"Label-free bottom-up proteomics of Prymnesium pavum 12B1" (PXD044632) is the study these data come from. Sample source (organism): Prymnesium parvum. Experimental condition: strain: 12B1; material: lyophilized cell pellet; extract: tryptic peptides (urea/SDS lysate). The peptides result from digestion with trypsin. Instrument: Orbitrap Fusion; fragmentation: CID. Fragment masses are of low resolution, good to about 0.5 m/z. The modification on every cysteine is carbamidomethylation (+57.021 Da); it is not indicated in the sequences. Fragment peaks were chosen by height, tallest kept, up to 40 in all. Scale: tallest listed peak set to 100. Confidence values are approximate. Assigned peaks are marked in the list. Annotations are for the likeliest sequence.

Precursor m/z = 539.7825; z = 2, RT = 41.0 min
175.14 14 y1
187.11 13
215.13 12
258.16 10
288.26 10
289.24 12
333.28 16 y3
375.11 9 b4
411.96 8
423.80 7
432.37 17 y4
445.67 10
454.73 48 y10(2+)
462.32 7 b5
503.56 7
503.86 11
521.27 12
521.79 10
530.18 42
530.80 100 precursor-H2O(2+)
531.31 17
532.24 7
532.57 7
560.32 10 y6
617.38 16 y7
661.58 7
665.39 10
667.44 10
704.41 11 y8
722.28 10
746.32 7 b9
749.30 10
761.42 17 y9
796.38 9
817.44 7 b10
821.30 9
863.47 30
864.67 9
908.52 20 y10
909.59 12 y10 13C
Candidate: AVFGSGGAVASR (confidence 99%)
Modifications: none
Elemental formula: C46H75N15O15
Precursor mass error: -5.8 ppm
Backbone bonds with an ion: 9 of 11